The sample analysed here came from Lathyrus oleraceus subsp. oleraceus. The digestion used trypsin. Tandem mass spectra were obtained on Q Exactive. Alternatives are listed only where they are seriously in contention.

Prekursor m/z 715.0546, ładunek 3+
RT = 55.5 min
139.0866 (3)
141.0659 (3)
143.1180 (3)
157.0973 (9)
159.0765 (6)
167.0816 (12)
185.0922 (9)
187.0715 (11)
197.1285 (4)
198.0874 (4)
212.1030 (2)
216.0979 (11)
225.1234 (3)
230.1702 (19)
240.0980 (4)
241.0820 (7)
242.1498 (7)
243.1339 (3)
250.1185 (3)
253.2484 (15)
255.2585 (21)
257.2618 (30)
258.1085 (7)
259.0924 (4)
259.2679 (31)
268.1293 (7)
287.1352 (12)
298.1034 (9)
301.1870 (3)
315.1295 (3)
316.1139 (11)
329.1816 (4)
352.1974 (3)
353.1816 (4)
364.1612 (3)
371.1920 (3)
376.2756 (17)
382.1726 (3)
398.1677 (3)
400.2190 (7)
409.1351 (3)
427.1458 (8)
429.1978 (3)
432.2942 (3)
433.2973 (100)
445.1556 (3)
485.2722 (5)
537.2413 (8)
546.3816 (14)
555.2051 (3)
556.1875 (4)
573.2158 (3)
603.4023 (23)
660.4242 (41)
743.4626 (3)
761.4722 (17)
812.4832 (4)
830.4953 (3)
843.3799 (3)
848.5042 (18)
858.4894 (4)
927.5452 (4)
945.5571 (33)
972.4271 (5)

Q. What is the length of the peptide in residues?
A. Number of residues: 19.

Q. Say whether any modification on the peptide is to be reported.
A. Yes, list a TMT 6/10/11-plex tag on K19.

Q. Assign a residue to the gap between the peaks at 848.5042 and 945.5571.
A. For a gap of 97.0529, the match is proline (P), with residue mass 97.0528.

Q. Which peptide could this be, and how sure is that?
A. ASQLQEGEEILPSTGGIGK[TMT6plex]
Match confidence: 99%

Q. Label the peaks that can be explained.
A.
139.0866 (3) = unknown
141.0659 (3) = b2-H2O
143.1180 (3) = unknown
157.0973 (9) = internal-PS-CO
159.0765 (6) = b2
167.0816 (12) = internal-PS-H2O
185.0922 (9) = internal-PS
187.0715 (11) = internal-EG
197.1285 (4) = unknown
198.0874 (4) = internal-SQ-H2O
212.1030 (2) = unknown
216.0979 (11) = internal-SQ
225.1234 (3) = internal-EI-H2O
230.1702 (19) = cleaved tag
240.0980 (4) = internal-QE-H2O
241.0820 (7) = internal-EE-H2O
242.1498 (7) = internal-QL
243.1339 (3) = internal-EI
250.1185 (3) = unknown
253.2484 (15) = unknown
255.2585 (21) = unknown
257.2618 (30) = unknown
258.1085 (7) = internal-QE
259.0924 (4) = internal-EE
259.2679 (31) = unknown
268.1293 (7) = unknown
287.1352 (12) = b3
298.1034 (9) = internal-EGE-H2O
301.1870 (3) = unknown
315.1295 (3) = internal-QEG
316.1139 (11) = internal-EGE
329.1816 (4) = internal-SQL
352.1974 (3) = unknown
353.1816 (4) = internal-LQE-H2O
364.1612 (3) = unknown
371.1920 (3) = internal-LQE
376.2756 (17) = y1
382.1726 (3) = unknown
398.1677 (3) = unknown
400.2190 (7) = b4
409.1351 (3) = unknown
427.1458 (8) = unknown
429.1978 (3) = internal-GEEI
432.2942 (3) = unknown
433.2973 (100) = y2
445.1556 (3) = internal-EGEE
485.2722 (5) = unknown
537.2413 (8) = unknown
546.3816 (14) = y3
555.2051 (3) = unknown
556.1875 (4) = unknown
573.2158 (3) = unknown
603.4023 (23) = y4
660.4242 (41) = y5
743.4626 (3) = y6-H2O
761.4722 (17) = y6
812.4832 (4) = unknown
830.4953 (3) = y7-H2O
843.3799 (3) = b8
848.5042 (18) = y7
858.4894 (4) = unknown
927.5452 (4) = y8-H2O
945.5571 (33) = y8
972.4271 (5) = b9